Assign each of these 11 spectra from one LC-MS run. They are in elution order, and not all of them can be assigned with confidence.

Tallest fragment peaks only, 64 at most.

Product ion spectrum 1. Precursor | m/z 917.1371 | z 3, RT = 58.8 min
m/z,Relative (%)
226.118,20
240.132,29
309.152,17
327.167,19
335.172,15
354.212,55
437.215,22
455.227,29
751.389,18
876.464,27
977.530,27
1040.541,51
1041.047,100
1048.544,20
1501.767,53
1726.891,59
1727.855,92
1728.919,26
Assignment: GSAPAASQPAGKPQPGPTTATGPQPAGPPR (prob. 60%)
What each peak is:
876.464 → y9
977.530 → y10
1048.544 → y11
1501.767 → y16
751.389 → y16^2
1726.891 → y18
1040.541 → y22^2
455.227 → b6
437.215 → b6-H2O
226.118 → int(QP)
240.132 → int(APA)
327.167 → int(SAPA)
354.212 → int(KPQ)
1041.047 → y22^2+i

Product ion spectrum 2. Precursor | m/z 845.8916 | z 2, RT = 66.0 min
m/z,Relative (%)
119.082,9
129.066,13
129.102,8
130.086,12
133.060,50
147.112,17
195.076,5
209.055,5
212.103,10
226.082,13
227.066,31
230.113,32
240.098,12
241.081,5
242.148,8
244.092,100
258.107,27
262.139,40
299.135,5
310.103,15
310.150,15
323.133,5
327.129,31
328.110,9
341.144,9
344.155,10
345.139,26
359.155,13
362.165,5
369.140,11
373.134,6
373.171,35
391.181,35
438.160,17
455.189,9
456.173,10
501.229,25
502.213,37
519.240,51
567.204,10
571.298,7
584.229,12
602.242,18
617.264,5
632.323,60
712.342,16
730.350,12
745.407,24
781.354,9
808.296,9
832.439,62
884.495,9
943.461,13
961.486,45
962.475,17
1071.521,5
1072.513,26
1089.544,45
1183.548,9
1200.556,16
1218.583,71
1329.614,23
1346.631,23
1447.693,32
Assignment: DQTQEQESLLQEDK (prob. 99%)
What each peak is:
147.112 → y1
262.139 → y2
391.181 → y3
519.240 → y4
632.323 → y5
745.407 → y6
832.439 → y7
961.486 → y8
1089.544 → y9
1218.583 → y10
1346.631 → y11
1447.693 → y12
244.092 → b2
345.139 → b3
602.242 → b5
129.102 → y1-H2O
130.086 → y1-NH3
373.171 → y3-H2O
501.229 → y4-H2O
502.213 → y4-NH3
1071.521 → y9-H2O
1072.513 → y9-NH3
1329.614 → y11-NH3
226.082 → b2-H2O
227.066 → b2-NH3
327.129 → b3-H2O
328.110 → b3-NH3
455.189 → b4-H2O
456.173 → b4-NH3
584.229 → b5-H2O
212.103 → int(QT-H2O)
230.113 → int(QT)
240.098 → int(QE-H2O)
242.148 → int(LQ)
258.107 → int(QE)
341.144 → int(TQE-H2O)
359.155 → int(TQE)
373.134 → int(QED)

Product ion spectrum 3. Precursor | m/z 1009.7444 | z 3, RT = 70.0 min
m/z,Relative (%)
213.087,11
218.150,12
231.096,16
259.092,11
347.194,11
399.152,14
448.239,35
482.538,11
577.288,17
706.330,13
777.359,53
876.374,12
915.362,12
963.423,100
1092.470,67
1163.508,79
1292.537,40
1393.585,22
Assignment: EGSSEKEEGEQEEGETEAEGEAEETEAK (prob. 90%)
What each peak is:
218.150 → y2
347.194 → y3
448.239 → y4
577.288 → y5
706.330 → y6
777.359 → y7
963.423 → y9
1092.470 → y10
1163.508 → y11
1292.537 → y12
1393.585 → y13
876.374 → b8
915.362 → b9-H2O
213.087 → int(ET-H2O)
231.096 → int(ET)
259.092 → int(EE)

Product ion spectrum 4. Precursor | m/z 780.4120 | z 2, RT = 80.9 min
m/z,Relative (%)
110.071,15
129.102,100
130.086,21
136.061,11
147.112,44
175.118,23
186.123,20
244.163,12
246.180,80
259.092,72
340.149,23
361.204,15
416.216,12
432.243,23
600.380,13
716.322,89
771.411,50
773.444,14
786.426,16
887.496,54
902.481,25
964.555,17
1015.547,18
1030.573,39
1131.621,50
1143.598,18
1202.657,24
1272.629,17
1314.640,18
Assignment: EEVATKEELVADVK (prob. 99%)
What each peak is:
147.112 → y1
246.180 → y2
361.204 → y3
432.243 → y4
773.444 → y7
902.481 → y8
1030.573 → y9
1131.621 → y10
1202.657 → y11
259.092 → b2
1314.640 → b12
129.102 → y1-H2O
130.086 → y1-NH3
340.149 → b3-H2O
771.411 → p-H2O^2

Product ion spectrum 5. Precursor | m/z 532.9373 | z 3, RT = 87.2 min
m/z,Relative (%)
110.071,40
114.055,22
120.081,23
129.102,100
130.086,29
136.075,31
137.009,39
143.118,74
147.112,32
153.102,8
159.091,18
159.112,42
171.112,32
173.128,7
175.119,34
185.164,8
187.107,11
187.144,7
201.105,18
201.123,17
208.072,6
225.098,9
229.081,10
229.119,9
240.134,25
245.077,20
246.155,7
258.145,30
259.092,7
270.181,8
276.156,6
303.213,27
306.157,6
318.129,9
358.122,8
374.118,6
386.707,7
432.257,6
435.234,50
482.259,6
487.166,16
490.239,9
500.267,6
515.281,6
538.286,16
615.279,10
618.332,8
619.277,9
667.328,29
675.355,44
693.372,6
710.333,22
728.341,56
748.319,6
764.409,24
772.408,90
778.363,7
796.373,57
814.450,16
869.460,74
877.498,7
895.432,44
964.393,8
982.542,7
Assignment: (ac)-ADEEKLPPGWEKR (prob. 99%)
What each peak is:
175.119 → y1
303.213 → y2
432.257 → y3
618.332 → y4
675.355 → y5
772.408 → y6
386.707 → y6^2
869.460 → y7
435.234 → y7^2
982.542 → y8
114.055 → b1
229.081 → b2
358.122 → b3
487.166 → b4
728.341 → b6
490.239 → b9^2
710.333 → b6-H2O
374.118 → int(DEE)
500.267 → int(EEKL)
159.091 → imm(W)

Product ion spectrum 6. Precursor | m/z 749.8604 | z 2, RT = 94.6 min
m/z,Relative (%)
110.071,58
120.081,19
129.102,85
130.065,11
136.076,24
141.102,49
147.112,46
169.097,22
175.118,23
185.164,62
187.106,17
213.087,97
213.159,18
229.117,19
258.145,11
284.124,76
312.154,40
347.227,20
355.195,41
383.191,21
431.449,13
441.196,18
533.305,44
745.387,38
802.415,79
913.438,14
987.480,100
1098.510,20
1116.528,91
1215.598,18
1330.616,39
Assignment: APDVEGQGPDWSLK (prob. 99%)
What each peak is:
147.112 → y1
347.227 → y3
533.305 → y4
745.387 → y6
802.415 → y7
987.480 → y9
1116.528 → y10
1215.598 → y11
1330.616 → y12
169.097 → b2
284.124 → b3
383.191 → b4
129.102 → y1-H2O
913.438 → y8-NH3
1098.510 → y10-H2O
141.102 → a2
355.195 → a4
213.087 → int(PD)
229.117 → int(VE)
312.154 → int(PDV)
441.196 → int(PDVE)

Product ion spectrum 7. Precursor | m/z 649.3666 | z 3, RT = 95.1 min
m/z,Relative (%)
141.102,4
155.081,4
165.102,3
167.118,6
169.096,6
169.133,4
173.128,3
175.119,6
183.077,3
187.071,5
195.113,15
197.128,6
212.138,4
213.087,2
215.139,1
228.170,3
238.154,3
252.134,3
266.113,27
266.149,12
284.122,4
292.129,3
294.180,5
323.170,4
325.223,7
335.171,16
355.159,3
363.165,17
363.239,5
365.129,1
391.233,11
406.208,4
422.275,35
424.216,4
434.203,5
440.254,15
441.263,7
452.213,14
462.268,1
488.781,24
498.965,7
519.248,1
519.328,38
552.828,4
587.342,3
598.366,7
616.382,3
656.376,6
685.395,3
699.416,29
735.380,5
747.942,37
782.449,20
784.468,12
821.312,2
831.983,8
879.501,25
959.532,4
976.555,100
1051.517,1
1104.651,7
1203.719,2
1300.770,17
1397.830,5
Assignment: EGPPAPPPVKPPPSPVNIR (prob. 99%)
What each peak is:
175.119 → y1
598.366 → y5
685.395 → y6
782.449 → y7
879.501 → y8
440.254 → y8^2
976.555 → y9
488.781 → y9^2
1104.651 → y10
552.828 → y10^2
1203.719 → y11
1300.770 → y12
1397.830 → y13
699.416 → y13^2
747.942 → y14^2
831.983 → y16^2
587.342 → y17^3
187.071 → b2
284.122 → b3
452.213 → b5
959.532 → y9-NH3
266.113 → b3-H2O
363.165 → b4-H2O
434.203 → b5-H2O
424.216 → a5
141.102 → int(PA-CO)
155.081 → int(GP)
167.118 → int(PP-CO)
169.096 → int(PA)
169.133 → int(PV-CO)
195.113 → int(PP)
197.128 → int(PV)
228.170 → int(VK)
252.134 → int(GPP)
266.149 → int(PPA)
294.180 → int(PPV)
323.170 → int(GPPA)
325.223 → int(PVK)
391.233 → int(PPPV)
422.275 → int(PPVK)
519.328 → int(PPPVK)
616.382 → int(PPPVKP)

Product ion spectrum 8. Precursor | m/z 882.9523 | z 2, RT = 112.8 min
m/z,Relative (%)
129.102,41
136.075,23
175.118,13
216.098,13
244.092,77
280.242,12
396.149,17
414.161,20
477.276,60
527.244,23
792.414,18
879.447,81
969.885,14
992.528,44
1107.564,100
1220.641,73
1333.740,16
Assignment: NESTLLDLSSIDSSRK (prob. 99%)
What each peak is:
477.276 → y4
792.414 → y7
879.447 → y8
992.528 → y9
1107.564 → y10
1220.641 → y11
1333.740 → y12
244.092 → b2
129.102 → y1-H2O
414.161 → b4-H2O
527.244 → b5-H2O
216.098 → a2

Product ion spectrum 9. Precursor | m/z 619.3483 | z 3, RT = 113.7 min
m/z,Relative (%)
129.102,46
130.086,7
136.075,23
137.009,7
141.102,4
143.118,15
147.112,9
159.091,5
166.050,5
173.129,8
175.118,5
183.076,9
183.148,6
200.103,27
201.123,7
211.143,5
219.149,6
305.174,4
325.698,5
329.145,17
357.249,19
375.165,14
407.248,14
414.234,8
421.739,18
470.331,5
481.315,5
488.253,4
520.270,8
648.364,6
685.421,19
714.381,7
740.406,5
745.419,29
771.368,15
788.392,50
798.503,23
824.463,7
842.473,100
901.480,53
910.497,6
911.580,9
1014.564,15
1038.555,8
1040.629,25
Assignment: KGLDPYNILPPKGASGTK (prob. 90%)
What each peak is:
147.112 → y1
520.270 → y6
648.364 → y7
745.419 → y8
842.473 → y9
421.739 → y9^2
414.234 → b4
788.392 → b7
901.480 → b8
1014.564 → b9
129.102 → y1-H2O
130.086 → y1-NH3
824.463 → y9-H2O
141.102 → b3-H2O^2
771.368 → b7-NH3
183.148 → int(LP-CO)
211.143 → int(LP)
375.165 → int(PYN)
136.075 → imm(Y)

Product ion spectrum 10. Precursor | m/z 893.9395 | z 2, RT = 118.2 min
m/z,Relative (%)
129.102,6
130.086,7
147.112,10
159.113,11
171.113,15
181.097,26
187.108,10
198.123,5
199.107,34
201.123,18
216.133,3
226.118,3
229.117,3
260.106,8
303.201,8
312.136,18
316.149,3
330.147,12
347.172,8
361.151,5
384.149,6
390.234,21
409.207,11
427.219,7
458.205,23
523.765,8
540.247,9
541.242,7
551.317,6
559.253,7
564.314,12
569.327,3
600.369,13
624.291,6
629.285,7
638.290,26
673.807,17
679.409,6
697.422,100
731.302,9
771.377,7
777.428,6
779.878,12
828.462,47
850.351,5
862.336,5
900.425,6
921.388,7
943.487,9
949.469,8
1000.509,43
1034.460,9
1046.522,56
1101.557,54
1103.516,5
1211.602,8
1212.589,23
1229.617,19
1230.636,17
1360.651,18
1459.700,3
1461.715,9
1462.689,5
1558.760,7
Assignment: DLPTMQTGDMPPLSGVK (prob. 99%)
What each peak is:
147.112 → y1
303.201 → y3
390.234 → y4
600.369 → y6
697.422 → y7
828.462 → y8
943.487 → y9
1000.509 → y10
1101.557 → y11
1229.617 → y12
1360.651 → y13
1461.715 → y14
1558.760 → y15
779.878 → y15^2
229.117 → b2
427.219 → b4
129.102 → y1-H2O
130.086 → y1-NH3
679.409 → y7-H2O
1211.602 → y12-H2O
1212.589 → y12-NH3
409.207 → b4-H2O
540.247 → b5-H2O
201.123 → a2
171.113 → int(PT-CO)
181.097 → int(PT-H2O)
199.107 → int(PT)
260.106 → int(MQ)
312.136 → int(PTM-H2O)
330.147 → int(PTM)
361.151 → int(TMQ)
458.205 → int(PTMQ)
551.317 → int(PPLSGV)
559.253 → int(PTMQT)

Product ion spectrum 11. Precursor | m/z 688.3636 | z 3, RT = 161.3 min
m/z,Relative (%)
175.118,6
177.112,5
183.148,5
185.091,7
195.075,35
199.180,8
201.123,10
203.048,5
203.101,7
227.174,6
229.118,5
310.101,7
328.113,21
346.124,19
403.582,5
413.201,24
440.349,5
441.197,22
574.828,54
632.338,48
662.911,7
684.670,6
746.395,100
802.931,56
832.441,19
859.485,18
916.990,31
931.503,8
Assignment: ETDLLLDDSLVSIFGNRR (prob. 70%) or ETDLLLDDSLVSLFGNRR (prob. 20%)
The sequence fits with Ile and with Leu.
What each peak is under the best match:
175.118 → y1
574.828 → y10^2
632.338 → y11^2
746.395 → y13^2
802.931 → y14^2
859.485 → y15^2
916.990 → y16^2
346.124 → b3
832.441 → y7-NH3
931.503 → y8-NH3
328.113 → b3-H2O
441.197 → b4-H2O
203.101 → a2
199.180 → int(LL-CO)
201.123 → int(SL)
227.174 → int(LL)
229.118 → int(DL)

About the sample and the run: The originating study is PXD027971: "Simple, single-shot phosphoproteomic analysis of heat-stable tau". Species in the dataset: Macaca mulatta and Rattus norvegicus. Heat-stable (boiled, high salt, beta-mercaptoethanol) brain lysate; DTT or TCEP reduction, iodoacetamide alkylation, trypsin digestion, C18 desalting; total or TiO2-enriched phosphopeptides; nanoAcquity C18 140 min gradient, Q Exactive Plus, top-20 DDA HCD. Proteolysis: trypsin.